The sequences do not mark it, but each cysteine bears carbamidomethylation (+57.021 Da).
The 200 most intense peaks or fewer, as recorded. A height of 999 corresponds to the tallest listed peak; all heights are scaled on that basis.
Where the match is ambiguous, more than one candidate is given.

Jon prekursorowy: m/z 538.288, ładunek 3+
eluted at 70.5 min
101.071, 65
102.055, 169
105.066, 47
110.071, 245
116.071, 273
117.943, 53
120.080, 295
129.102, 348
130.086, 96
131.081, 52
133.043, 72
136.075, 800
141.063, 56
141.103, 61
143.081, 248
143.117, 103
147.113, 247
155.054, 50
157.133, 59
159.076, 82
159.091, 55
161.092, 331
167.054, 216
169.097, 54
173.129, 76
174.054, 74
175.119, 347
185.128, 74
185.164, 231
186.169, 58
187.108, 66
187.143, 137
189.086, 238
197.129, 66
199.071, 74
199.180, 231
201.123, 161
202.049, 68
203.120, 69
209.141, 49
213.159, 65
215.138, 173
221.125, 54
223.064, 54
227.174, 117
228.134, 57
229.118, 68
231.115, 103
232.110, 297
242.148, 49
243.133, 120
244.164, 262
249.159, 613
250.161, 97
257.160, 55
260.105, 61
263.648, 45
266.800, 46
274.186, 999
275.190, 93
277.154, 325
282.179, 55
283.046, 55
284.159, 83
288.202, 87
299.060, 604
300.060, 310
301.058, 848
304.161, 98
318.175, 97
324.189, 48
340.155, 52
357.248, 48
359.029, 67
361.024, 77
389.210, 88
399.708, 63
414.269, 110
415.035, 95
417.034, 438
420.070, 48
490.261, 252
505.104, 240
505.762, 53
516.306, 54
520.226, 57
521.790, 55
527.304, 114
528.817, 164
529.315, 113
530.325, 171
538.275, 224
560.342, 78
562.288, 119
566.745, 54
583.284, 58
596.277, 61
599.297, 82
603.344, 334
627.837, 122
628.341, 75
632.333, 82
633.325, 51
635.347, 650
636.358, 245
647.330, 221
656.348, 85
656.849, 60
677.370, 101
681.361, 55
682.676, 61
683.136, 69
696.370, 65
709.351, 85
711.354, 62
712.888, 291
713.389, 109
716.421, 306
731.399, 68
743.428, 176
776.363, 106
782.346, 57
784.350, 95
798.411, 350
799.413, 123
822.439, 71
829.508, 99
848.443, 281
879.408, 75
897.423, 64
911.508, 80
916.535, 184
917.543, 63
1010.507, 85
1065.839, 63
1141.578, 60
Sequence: STLEEHSLLITDVR
ID confidence: almost certain
Bond coverage: 11 of 13 | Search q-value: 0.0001 | Residues the ladder does not order: S1-T2
Assigned peaks:
- 274.186: y2
- 175.119: y1
- 603.344: y5
- 161.092: a2
- 716.421: y6
- 712.888: y12²⁺
- 490.261: y4
- 110.071: imm. H
- 189.086: b2
- 647.330: y11-H2O²⁺
- 916.535: y8
- 102.055: imm. E
- 527.304: y9²⁺
- 713.389: y12²⁺+i
- 829.508: y7
- 784.350: b7
- 275.190: y2+i
- 389.210: y3
- 656.348: y11²⁺
- 1010.507: b9
- 284.159: b3-H2O
- 879.408: b8-H2O
- 897.423: b8
- 917.543: y8+i
- 656.849: y11²⁺+i
- 257.160: y2-NH3
- 505.762: b9²⁺
- 340.155: b6-H2O²⁺

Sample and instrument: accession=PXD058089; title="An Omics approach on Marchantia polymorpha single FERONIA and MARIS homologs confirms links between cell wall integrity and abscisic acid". Biological source: Marchantia polymorpha. Experimental condition: run type: fraction series; material: thallus with rhizoids; pooled conditions: Tak-1, Tak-2, Mpfer-1, Mpmri-1; extract: strong cation exchange fractionation; fraction: SCX fraction 7. The peptides come from proteins digested with trypsin. For these measurements the instrument was Q Exactive Plus and fragmentation was done by HCD.